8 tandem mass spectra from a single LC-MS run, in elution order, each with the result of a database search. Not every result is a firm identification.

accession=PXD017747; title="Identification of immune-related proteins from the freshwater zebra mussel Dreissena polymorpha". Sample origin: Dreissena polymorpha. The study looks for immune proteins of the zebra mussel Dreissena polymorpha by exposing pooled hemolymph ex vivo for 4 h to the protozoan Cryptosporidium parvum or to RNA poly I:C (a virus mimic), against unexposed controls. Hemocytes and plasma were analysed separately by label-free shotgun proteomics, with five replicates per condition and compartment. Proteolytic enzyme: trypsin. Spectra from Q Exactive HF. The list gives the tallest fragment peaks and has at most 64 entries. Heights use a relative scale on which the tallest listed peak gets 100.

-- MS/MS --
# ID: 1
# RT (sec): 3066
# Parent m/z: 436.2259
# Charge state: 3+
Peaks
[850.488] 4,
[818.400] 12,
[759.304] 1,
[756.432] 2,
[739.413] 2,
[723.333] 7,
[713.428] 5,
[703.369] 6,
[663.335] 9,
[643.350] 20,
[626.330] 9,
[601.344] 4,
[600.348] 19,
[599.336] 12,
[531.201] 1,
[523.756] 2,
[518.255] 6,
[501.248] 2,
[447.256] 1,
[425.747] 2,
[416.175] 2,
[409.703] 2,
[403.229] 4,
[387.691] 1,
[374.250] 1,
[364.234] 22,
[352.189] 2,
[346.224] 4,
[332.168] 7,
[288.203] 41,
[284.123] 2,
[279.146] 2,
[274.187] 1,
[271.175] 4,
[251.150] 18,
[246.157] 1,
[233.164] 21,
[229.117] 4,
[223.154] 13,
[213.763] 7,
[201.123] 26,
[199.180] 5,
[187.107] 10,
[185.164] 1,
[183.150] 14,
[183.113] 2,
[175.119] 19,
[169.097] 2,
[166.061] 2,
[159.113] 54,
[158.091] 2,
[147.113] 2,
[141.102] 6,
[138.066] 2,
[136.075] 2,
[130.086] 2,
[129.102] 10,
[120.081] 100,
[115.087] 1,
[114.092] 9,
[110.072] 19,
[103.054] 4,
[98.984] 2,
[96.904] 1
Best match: FIDIDK[+57.0215]DDLR
Confidence: 0.75
Other contenders: none in contention
Matched peaks: 120.081 immonium F, 288.203 y2, 233.164 a2, 175.119 y1, 818.400 y6, 518.255 y4, 703.369 y5, 271.175 y2-17, 403.229 y3, 409.703 y6^2+, 523.756 y8^2+, 416.175 internal-DK[+57.0215]D, 158.091 y1-17, 352.189 y5^2+, 531.201 internal-DK[+57.0215]DD

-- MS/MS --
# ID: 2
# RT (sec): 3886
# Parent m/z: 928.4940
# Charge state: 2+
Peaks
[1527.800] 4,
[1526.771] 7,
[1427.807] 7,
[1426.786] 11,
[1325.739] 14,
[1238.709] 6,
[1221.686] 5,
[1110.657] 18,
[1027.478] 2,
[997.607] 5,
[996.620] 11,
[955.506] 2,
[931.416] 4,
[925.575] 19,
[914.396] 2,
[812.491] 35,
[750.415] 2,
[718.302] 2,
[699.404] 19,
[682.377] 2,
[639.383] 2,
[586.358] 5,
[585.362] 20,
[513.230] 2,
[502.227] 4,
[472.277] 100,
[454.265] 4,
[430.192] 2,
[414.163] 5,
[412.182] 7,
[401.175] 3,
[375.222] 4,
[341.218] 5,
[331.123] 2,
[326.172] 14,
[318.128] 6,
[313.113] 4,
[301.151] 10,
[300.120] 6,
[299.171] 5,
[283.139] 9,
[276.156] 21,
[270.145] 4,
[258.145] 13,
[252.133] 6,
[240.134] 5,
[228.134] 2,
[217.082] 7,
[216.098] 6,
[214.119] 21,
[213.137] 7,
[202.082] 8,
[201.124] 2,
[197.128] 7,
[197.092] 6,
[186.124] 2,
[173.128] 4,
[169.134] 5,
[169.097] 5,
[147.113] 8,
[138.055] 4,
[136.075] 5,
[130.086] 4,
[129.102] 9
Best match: not identified

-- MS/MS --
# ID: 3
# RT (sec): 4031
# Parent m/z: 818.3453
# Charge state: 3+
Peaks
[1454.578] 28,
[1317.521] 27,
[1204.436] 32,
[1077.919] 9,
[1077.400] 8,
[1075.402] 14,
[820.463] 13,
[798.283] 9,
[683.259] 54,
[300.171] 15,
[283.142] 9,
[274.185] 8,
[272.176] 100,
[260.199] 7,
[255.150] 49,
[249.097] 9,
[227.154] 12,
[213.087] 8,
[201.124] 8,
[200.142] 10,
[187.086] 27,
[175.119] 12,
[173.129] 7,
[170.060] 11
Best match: WISPDEAAEHLENYDGC[+57.0215]M[+31.9898]AGR
Confidence: 0.40
Other contenders: none in contention
Matched peaks: 272.176 a2, 683.259 y6, 1204.436 y10, 1454.578 y12, 1317.521 y11, 300.171 b2, 1075.402 y9, 175.119 y1, 798.283 y7, 201.124 internal-IS, 213.087 internal-PD, 173.129 internal-IS-28

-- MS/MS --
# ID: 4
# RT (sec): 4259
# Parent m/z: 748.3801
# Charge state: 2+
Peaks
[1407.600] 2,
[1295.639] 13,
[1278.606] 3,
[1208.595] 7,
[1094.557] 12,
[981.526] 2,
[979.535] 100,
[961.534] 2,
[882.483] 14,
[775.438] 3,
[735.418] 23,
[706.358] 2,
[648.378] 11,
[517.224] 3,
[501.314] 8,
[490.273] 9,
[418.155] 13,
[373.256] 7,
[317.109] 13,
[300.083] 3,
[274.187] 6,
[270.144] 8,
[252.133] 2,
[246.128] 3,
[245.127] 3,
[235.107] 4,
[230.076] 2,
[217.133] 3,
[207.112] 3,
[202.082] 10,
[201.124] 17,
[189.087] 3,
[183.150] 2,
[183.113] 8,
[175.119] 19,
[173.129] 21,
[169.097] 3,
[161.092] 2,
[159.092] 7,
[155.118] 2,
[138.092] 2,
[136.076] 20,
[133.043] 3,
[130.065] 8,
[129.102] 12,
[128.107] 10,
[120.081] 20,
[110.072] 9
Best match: not identified

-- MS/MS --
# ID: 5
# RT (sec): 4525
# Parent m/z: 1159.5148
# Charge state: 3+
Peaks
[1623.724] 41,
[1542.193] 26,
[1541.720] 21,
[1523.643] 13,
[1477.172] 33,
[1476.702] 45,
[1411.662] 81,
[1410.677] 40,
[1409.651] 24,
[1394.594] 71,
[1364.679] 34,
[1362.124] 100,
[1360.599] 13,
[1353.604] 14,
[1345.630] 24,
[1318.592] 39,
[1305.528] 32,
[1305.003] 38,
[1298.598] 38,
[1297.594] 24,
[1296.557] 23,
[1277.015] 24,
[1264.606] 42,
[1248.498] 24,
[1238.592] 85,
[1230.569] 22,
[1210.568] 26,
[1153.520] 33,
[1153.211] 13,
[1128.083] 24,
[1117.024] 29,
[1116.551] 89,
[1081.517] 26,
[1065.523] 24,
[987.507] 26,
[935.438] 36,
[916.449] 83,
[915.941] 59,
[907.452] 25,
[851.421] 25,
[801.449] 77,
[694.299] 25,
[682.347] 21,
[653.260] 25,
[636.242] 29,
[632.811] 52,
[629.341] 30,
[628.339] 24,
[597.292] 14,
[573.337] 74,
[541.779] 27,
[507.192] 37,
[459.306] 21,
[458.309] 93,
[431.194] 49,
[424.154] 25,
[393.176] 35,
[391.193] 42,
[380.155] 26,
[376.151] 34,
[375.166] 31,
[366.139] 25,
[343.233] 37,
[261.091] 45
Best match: QTYMEVSC[+57.0215]PFAQSDERTVNDEADIDDIVAR picked at isotope +2
Confidence: 0.90
Other contenders: none in contention
Modifications: carbamidomethylation on C8
Bonds covered: 13 of 29
Protein match: VWFD domain-containing protein (DPMN_056666, A0A9D4HTT9)
Protein's organism: Dreissena polymorpha
Matched peaks: 1362.124 y24^2+, 458.309 y4, 1116.551 y10, 1238.592 y22^2+, 916.449 y16^2+ isotope, 1411.662 y25^2+, 801.449 y7, 573.337 y5, 915.941 y16^2+, 261.091 internal-ME, 1318.592 y23^2+, 507.192 b4-17, 393.176 b3, 376.151 b3-17, 375.166 b3-18, 636.242 b5-17, 987.507 y9, 653.260 b5, 851.421 y15^2+, 424.154 internal-YME, 1345.630 y12, 1296.557 b11-18, 1541.720 y27^2+, 1353.604 y24-17^2+

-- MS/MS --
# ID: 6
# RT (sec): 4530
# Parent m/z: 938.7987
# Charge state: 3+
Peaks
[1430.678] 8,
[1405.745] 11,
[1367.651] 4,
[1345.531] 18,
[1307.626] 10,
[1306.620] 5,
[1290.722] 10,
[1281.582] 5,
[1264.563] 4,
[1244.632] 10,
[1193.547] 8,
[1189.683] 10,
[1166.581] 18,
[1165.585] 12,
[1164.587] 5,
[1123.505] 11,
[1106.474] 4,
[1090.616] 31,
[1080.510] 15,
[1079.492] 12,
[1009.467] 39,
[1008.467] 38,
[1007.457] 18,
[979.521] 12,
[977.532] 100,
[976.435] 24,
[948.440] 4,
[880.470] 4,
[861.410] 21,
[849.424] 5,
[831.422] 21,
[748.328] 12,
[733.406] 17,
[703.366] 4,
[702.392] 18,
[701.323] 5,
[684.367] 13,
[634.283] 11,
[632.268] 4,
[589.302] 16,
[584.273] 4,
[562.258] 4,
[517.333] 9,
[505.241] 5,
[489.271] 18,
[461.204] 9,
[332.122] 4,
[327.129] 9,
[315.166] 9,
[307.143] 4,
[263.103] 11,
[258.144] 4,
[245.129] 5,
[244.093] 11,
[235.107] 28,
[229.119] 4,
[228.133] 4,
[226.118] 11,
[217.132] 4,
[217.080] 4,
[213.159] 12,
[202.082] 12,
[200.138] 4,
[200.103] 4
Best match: GFNK[+58.0055]ENIDFSAQDTVLPFSEKLEK
Confidence: 0.25
Other contenders: [+58.0055]-GFNKENIDFSAQDTVLPFSEKLEK - 0.25
The site of the modification is ambiguous.
Matched peaks (best match): 977.532 y8, 1090.616 y9, 235.107 internal-FS, 976.435 b8, 861.410 b7, 489.271 y8^2+, 733.406 y6, 589.302 internal-PFSEK, 748.328 b6, 213.159 internal-VL, 634.283 b5, 1405.745 y12, 263.103 internal-DF, 1123.505 b9, 244.093 internal-EN, 1290.722 y11, 1189.683 y10, 517.333 y4, 461.204 internal-PFSE, 1281.582 b11, 505.241 b4, 245.129 internal-PF, 217.132 internal-PF-28, 228.133 internal-NI, 1264.563 b11-17, 880.470 y7, 258.144 y2-18, 200.103 internal-AQ, 562.258 b9^2+, 229.119 internal-ID, 200.138 internal-NI-28, 217.080 internal-DT, 1106.474 b9-17, 948.440 a8

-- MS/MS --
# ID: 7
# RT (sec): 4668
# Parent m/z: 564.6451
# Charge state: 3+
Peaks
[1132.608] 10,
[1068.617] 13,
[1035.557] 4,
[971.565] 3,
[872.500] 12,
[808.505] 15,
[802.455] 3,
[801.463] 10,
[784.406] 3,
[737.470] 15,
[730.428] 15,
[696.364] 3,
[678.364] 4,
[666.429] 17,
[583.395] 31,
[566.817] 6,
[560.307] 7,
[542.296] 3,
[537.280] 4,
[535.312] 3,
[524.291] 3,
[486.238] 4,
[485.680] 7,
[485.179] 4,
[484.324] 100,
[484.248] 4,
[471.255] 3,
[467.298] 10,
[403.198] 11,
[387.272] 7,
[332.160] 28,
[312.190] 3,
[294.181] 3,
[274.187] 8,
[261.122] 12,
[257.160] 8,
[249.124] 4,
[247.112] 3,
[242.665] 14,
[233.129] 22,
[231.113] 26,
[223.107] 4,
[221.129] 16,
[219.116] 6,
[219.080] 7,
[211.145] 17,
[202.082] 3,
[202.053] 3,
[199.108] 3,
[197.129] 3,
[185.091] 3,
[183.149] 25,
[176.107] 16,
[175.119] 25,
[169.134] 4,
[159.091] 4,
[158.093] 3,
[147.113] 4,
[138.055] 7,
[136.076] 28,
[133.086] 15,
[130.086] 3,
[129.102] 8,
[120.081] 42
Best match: unidentified

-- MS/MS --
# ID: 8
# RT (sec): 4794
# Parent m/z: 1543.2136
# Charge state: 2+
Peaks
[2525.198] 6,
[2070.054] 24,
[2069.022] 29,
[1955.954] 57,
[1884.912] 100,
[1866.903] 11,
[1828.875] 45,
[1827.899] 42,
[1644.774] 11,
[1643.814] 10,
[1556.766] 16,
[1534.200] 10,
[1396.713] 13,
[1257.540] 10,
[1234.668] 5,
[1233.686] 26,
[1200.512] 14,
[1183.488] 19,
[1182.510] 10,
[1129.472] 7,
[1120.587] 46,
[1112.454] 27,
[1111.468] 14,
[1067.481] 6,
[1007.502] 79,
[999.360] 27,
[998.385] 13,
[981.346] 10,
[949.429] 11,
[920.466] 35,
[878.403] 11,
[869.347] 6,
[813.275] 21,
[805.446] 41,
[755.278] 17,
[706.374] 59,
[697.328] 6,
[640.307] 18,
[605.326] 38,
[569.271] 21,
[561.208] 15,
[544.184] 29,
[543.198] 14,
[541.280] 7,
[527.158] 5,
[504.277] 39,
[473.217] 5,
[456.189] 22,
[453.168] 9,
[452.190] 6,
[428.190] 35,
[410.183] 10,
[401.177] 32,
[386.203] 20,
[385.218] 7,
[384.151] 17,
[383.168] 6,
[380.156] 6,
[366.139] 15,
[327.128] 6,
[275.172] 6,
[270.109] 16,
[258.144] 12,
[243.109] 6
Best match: QNTGC[+57.0215]PDGWLAGPSSC[+57.0215]YLLSDVTTTQQK picked at isotope +1
Confidence: 0.99
Other contenders: none in contention
Modifications: carbamidomethylation on C5 and carbamidomethylation on C16
Bonds covered: 19 of 27
Protein match: SRCR domain-containing protein (DPMN_026700, A0A9D4LT44)
Protein's organism: Dreissena polymorpha
Matched peaks: 1884.912 y17, 1007.502 y9, 706.374 y6, 1955.954 y18, 1120.587 y10, 1827.899 y16, 805.446 y7, 504.277 y4, 605.326 y5, 920.466 y8, 401.177 b4, 2069.022 y19, 544.184 b5-17, 999.360 b9-17, 1112.454 b10-17, 1233.686 y11, 456.189 internal-PDGW, 813.275 b8-17, 569.271 internal-PDGWL, 386.203 y3-17, 1183.488 b11-17, 640.307 internal-PDGWLA, 755.278 b7-18, 384.151 b4-17, 1556.766 y13, 270.109 internal-PDG, 561.208 b5, 543.198 b5-18, 1200.512 b11, 1111.468 b10-18, 998.385 b9-18, 1396.713 y12, 258.144 y2-17, 1866.903 y17-18, 1643.814 y14, 1534.200 prec-17^2+, 1182.510 b11-18, 1257.540 b12, 1129.472 b10, 385.218 y3-18, 275.172 y2, 327.128 b3-17, 243.109 b2, 383.168 b4-18